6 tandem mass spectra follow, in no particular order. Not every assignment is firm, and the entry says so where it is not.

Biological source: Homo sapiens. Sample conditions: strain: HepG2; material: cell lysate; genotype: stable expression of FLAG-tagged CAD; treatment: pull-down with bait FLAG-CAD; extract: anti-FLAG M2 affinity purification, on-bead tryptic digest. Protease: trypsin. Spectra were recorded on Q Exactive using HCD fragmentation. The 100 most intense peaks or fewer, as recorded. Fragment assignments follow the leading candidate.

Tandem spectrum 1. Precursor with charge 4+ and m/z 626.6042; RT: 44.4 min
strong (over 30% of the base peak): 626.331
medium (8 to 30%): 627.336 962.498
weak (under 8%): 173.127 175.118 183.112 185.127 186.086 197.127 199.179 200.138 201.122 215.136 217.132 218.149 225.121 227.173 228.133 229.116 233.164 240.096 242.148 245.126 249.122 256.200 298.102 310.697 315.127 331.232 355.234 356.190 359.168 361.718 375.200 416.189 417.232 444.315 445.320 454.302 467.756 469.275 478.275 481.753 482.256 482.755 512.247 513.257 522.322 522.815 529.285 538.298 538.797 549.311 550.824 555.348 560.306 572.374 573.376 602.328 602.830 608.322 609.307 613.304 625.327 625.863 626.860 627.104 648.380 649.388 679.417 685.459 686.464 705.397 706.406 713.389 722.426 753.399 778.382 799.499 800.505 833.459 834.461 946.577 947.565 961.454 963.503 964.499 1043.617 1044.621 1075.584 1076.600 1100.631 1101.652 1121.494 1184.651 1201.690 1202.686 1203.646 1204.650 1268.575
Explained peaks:
m/z 218.15: y2
m/z 331.23: y3
m/z 444.32: y4
m/z 572.37: y5
m/z 685.46: y6
m/z 799.50: y7
m/z 946.58: y8
m/z 1043.62: y9
m/z 1100.63: y10
m/z 550.82: y10^2
m/z 1201.69: y11
m/z 242.15: b2
m/z 478.28: b4
m/z 549.31: b5
m/z 648.38: b6
m/z 705.40: b7
m/z 833.46: b8
m/z 417.23: b8^2
m/z 962.50: b9
m/z 481.75: b9^2
m/z 1075.58: b10
m/z 538.30: b10^2
m/z 1203.65: b11
m/z 602.33: b11^2
m/z 200.14: y2-H2O
m/z 201.12: y2-NH3
m/z 555.35: y5-NH3
m/z 1184.65: y11-NH3
m/z 529.29: b10-H2O^2
m/z 185.13: internal IA
m/z 186.09: internal GQ
m/z 199.18: internal LI-CO
m/z 217.13: internal PF-CO
m/z 227.17: internal LI
m/z 228.13: internal QV
m/z 245.13: internal PF
m/z 315.13: internal GQE
m/z 355.23: internal LQL
m/z 356.19: internal NLQ
m/z 359.17: internal PFN
m/z 375.20: internal FNL
m/z 416.19: internal GPFN
m/z 469.28: internal NLQL
m/z 445.32: y4 M+1
m/z 482.26: b9^2 M+1
m/z 482.76: b9^2 M+2
m/z 538.80: b10^2 M+1
m/z 573.38: y5 M+1
m/z 602.83: b11^2 M+1
m/z 649.39: b6 M+1
m/z 686.46: y6 M+1
m/z 706.41: b7 M+1
m/z 800.51: y7 M+1
m/z 834.46: b8 M+1
m/z 963.50: b9 M+1
m/z 964.50: b9 M+2
m/z 1044.62: y9 M+1
m/z 1202.69: y11 M+1
m/z 1204.65: b11 M+1
Putative peptide: [+57.0215]-AIVHAVGQELQVTGPFNLQLIAK (prob. 0.40); else AIVH[+57.0215]AVGQELQVTGPFNLQLIAK (prob. 0.30); else something unlisted (prob. 0.30)
The fragments leave the site open.

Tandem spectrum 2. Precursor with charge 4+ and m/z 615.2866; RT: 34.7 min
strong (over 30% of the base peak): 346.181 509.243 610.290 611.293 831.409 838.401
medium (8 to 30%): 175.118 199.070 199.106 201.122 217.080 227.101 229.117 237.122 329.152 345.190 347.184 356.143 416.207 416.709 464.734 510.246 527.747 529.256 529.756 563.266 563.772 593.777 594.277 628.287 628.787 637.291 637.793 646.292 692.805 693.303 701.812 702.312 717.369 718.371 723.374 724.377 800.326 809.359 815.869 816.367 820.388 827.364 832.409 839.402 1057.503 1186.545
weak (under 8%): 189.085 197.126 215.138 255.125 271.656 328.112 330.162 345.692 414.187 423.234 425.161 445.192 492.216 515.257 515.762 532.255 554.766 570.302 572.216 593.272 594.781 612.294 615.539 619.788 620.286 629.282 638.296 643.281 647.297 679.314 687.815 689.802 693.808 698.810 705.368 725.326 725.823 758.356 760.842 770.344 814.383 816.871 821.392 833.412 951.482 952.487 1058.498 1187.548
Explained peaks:
m/z 175.12: y1
m/z 346.18: y3
m/z 509.24: y4
m/z 255.13: y4^2
m/z 610.29: y5
m/z 723.37: y6
m/z 838.40: y7
m/z 951.48: y8
m/z 199.11: b3^2
m/z 689.80: b11^2
m/z 329.15: y3-NH3
m/z 492.22: y4-NH3
m/z 705.37: y6-H2O
m/z 820.39: y7-H2O
m/z 532.26: y9-NH3^2
m/z 215.14: a1
m/z 189.09: internal ES-CO
m/z 199.07: internal ES-H2O
m/z 201.12: internal LD-CO
m/z 217.08: internal ES
m/z 227.10: internal PE
m/z 229.12: internal LD
m/z 330.16: internal SEL
m/z 356.14: internal PEE
m/z 445.19: internal SELD
m/z 572.22: internal PEESE
m/z 347.18: y3 M+1
m/z 510.25: y4 M+1
m/z 611.29: y5 M+1
m/z 612.29: y5 M+2
m/z 724.38: y6 M+1
m/z 821.39: y7-H2O M+1
m/z 839.40: y7 M+1
m/z 952.49: y8 M+1
Putative peptide: K[+114.0317]PGMFFNPEESELDLTYGNR (prob. 0.85); else something unlisted (prob. 0.15)

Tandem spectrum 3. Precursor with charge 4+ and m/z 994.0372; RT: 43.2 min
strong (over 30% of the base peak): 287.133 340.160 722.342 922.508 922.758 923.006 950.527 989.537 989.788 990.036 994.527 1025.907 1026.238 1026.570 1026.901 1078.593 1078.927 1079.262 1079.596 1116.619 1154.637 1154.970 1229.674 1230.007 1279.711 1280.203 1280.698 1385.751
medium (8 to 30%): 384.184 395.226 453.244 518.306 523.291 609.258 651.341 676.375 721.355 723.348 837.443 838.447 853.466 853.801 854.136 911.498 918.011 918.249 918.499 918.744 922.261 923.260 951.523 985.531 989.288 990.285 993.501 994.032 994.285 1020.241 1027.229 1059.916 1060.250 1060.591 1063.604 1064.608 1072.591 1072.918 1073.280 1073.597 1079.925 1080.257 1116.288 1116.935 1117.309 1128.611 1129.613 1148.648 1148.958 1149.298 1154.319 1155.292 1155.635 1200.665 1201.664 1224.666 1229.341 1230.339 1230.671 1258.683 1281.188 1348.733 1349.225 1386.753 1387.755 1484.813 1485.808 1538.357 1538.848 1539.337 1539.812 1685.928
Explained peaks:
m/z 395.23: y3
m/z 523.29: y4
m/z 651.34: y5
m/z 837.44: y7
m/z 950.53: y8
m/z 1063.60: y9
m/z 1200.67: y10
m/z 1385.75: y12
m/z 1484.81: y13
m/z 911.50: y16^2
m/z 1116.62: y20^2
m/z 1279.71: y23^2
m/z 853.47: y23^3
m/z 1538.36: y28^2
m/z 1025.91: y28^3
m/z 1078.59: y30^3
m/z 1116.29: y31^3
m/z 1154.32: y32^3
m/z 1229.34: y34^3
m/z 922.26: y34^4
m/z 287.13: b3
m/z 384.18: b4
m/z 609.26: b6-NH3
m/z 721.36: b7-H2O
m/z 722.34: b7-NH3
m/z 989.29: parent-H2O^4
m/z 989.54: parent-NH3^4
m/z 340.16: internal PQN
m/z 453.24: internal PQNL
m/z 518.31: internal PGLLH
m/z 723.35: b7-NH3 M+1
m/z 838.45: y7 M+1
m/z 853.80: y23^3 M+1
m/z 854.14: y23^3 M+2
m/z 922.51: y34^4 M+1
m/z 922.76: y34^4 M+2
m/z 923.01: y34^4 M+3
m/z 951.52: y8 M+1
m/z 989.79: parent-NH3^4 M+1
m/z 990.04: parent-NH3^4 M+2
m/z 990.29: parent-NH3^4 M+3
m/z 1026.24: y28^3 M+1
m/z 1026.57: y28^3 M+2
m/z 1026.90: y28^3 M+3
m/z 1064.61: y9 M+1
m/z 1078.93: y30^3 M+1
m/z 1079.26: y30^3 M+2
m/z 1079.60: y30^3 M+3
m/z 1201.66: y10 M+1
m/z 1229.67: y34^3 M+1
m/z 1230.01: y34^3 M+2
m/z 1230.34: y34^3 M+3
m/z 1280.20: y23^2 M+1
m/z 1280.70: y23^2 M+2
m/z 1281.19: y23^2 M+3
m/z 1386.75: y12 M+1
m/z 1387.76: y12 M+2
m/z 1485.81: y13 M+1
m/z 1538.85: y28^2 M+1
m/z 1539.34: y28^2 M+2
Putative peptide: QASPQNLGTPGLLHPQTSPLLHSLVGQHILSVQQFTK isolated at M+1 (prob. 0.65); else QASPQNLGTPGLLHPQ[+0.9840]TSPLLHSLVGQHILSVQQFTK (prob. 0.10); else QASPQN[+0.9840]LGTPGLLHPQTSPLLHSLVGQHILSVQQFTK (prob. 0.05); else something unlisted (prob. 0.20)

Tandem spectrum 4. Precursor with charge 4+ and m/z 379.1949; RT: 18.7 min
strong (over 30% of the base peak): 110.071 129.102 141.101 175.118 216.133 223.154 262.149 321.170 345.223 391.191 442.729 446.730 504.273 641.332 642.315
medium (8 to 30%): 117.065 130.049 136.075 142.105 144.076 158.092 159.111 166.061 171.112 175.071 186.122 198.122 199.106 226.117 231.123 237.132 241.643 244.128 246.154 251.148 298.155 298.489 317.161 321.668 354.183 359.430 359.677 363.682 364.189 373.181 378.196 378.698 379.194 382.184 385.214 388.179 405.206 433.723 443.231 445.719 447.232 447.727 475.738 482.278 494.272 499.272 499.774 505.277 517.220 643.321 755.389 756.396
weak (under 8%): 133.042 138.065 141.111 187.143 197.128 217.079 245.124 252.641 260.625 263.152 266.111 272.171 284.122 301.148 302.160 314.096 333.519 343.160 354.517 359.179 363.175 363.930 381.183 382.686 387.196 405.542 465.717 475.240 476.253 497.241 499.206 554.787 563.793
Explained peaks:
m/z 175.12: y1
m/z 262.15: y2
m/z 391.19: y3
m/z 504.27: y4
m/z 252.64: y4^2
m/z 641.33: y5
m/z 321.17: y5^2
m/z 385.21: y6^2
m/z 442.73: y7^2
m/z 499.27: y8^2
m/z 563.79: y9^2
m/z 405.21: y10^3
m/z 186.12: b1
m/z 301.15: b2
m/z 388.18: b3
m/z 517.22: b4
m/z 158.09: y1-NH3
m/z 245.12: y2-NH3
m/z 373.18: y3-H2O
m/z 244.13: y4-NH3^2
m/z 433.72: y7-H2O^2
m/z 554.79: y9-H2O^2
m/z 284.12: b2-NH3
m/z 499.21: b4-H2O
m/z 379.19: parent^4
m/z 381.18: internal DKH
m/z 110.07: immonium H
m/z 263.15: y2 M+1
m/z 321.67: y5^2 M+1
m/z 405.54: y10^3 M+1
m/z 443.23: y7^2 M+1
m/z 499.77: y8^2 M+1
m/z 505.28: y4 M+1
Putative peptide: [+57.0215]-KDSELDKHLESR (prob. 0.50); else K[+57.0215]DSELDKHLESR (prob. 0.10); else KD[+57.0215]SELDKHLESR (prob. 0.10); else something unlisted (prob. 0.30)
The fragments leave the site open.

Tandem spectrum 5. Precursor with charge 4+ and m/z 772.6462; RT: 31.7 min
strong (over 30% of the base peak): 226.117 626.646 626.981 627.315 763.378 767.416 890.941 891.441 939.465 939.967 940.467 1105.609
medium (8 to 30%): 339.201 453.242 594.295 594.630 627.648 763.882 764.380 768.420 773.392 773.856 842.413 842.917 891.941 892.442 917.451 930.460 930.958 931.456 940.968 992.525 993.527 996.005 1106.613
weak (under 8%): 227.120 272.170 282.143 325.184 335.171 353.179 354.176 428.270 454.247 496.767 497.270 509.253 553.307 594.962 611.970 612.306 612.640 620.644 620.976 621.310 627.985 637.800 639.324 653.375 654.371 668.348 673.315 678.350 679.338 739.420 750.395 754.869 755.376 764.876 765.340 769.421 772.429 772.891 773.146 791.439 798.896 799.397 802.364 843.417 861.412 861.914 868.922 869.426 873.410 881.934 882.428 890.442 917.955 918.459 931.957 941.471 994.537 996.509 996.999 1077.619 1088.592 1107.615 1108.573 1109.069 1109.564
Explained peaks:
m/z 272.17: y2
m/z 428.27: y3
m/z 668.35: b6
m/z 767.42: b7
m/z 992.53: b9
m/z 496.77: b9^2
m/z 1105.61: b10
m/z 553.31: b10^2
m/z 939.47: b26^3
m/z 750.40: b7-NH3
m/z 739.42: a7
m/z 1077.62: a10
m/z 282.14: internal PPS
m/z 325.18: internal VPQ
m/z 339.20: internal PQL
m/z 353.18: internal PPSA
m/z 354.18: internal PQGA
m/z 453.24: internal PQGAV
m/z 454.25: internal PQGAV M+1
m/z 497.27: b9^2 M+1
m/z 768.42: b7 M+1
m/z 769.42: b7 M+2
m/z 993.53: b9 M+1
m/z 994.54: b9 M+2
m/z 1106.61: b10 M+1
m/z 1107.62: b10 M+2
Putative peptide: KWPQGAVPQLPPSAPATSE[+57.0215]MTTTPERPR (prob. 0.20); else KWPQGAVPQLPPSAPATSEM[+57.0215]TTTPERPR (prob. 0.15); else something unlisted (prob. 0.65)
The fragments leave the site open.

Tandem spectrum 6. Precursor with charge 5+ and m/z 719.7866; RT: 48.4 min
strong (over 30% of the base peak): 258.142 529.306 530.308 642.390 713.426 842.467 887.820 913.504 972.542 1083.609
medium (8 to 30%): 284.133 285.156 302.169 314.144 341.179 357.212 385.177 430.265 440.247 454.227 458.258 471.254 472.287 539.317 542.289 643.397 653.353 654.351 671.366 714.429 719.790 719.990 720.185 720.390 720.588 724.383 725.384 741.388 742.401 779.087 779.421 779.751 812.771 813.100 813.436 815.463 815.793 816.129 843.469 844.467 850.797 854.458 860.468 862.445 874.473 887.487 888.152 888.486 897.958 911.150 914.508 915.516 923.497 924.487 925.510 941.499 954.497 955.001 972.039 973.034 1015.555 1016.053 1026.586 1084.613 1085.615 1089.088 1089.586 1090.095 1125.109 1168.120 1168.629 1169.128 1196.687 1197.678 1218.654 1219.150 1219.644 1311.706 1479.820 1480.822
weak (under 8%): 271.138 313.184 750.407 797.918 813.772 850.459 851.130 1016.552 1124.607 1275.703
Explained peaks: nothing assigned
Putative peptide: unknown